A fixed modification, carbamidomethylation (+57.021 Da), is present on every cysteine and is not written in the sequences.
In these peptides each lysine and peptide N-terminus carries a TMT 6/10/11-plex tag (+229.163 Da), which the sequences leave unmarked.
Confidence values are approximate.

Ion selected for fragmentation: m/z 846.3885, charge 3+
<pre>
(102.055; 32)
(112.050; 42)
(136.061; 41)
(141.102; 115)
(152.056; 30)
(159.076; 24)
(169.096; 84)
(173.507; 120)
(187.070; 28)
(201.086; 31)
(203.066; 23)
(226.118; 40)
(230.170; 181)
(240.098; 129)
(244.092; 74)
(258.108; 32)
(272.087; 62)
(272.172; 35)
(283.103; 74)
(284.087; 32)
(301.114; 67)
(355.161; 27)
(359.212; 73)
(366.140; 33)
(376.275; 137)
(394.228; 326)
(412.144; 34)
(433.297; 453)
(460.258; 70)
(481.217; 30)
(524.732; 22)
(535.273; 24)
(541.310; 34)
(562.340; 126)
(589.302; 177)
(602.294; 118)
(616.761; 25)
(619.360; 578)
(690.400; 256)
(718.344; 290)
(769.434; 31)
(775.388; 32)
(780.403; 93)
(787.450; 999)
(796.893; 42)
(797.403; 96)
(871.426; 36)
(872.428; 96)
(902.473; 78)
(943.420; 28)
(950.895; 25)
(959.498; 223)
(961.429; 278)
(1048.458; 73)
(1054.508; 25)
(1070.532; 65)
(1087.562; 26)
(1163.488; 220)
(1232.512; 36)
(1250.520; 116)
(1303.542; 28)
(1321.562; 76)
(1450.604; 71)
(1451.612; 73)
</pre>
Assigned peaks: {"y(1)": 376.275, "y(2)": 433.297, "y(3)": 562.340, "y(4)": 619.360, "y(5)": 690.400, "y(6)": 787.450, "y(6)(2+)": 394.228, "y(7)": 902.473, "y(8)": 959.498, "y(9)": 1087.562, "b(1)": 359.212, "b(2)": 460.258, "b(3)": 589.302, "b(4)": 718.344, "b(6)": 961.429, "b(7)": 1048.458, "b(8)": 1163.488, "b(9)": 1250.520, "b(10)": 1321.562, "b(11)": 1450.604, "y(6)-H2O": 769.434, "y(9)-NH3": 1070.532, "y(9)-H2O(2+)": 535.273, "b(6)-H2O": 943.420, "b(9)-H2O": 1232.512, "b(10)-H2O": 1303.542, "int(PA-CO)": 141.102, "int(SA)": 159.076, "int(PA)": 169.096, "int(GE)": 187.070, "int(AE)": 201.086, "int(DS)": 203.066, "int(PAG)": 226.118, "int(EQ-H2O)": 240.098, "int(QD)": 244.092, "int(EQ)": 258.108, "int(QGD)": 301.114, "int(PAGE)": 355.161, "immonium E": 102.055, "whole tag": 230.170, "b(11)+i": 1451.612}
Putative IDs:
1. ETEEQDSDSAEQGDPAGEGK (99%)
PTMs: only the fixed ones
Theoretical neutral mass: 2536.1455 Da
Error: -0.7 ppm
Matched intensity: 83%
Backbone bonds with an ion: 18 of 19
Species: Homo sapiens
Neutral mass: 2536.144 Da

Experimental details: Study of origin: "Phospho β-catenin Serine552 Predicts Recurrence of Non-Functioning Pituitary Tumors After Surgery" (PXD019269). Sample organism: Homo sapiens. Phosphoproteomic comparison of non-functioning pituitary neuroendocrine tumours grouped as non-invasive/non-recurrent, invasive and recurrent, aiming to find phosphorylation markers of recurrence after surgery. Tumour lysates were pooled per subgroup, TMT 4-plex labelled, combined, fractionated into 12 fractions and each fraction run in duplicate. Experimental condition: material: pituitary tumour tissue; clinical group: non-functioning pituitary tumour; extract: TiO2 phosphopeptide enrichment; tmt channels: non-invasive/non-recurrent (126), invasive (127, 129), recurrent (130); fraction: bRPLC fraction 10. The protease used was trypsin. Spectra were recorded on LTQ Orbitrap using HCD fragmentation.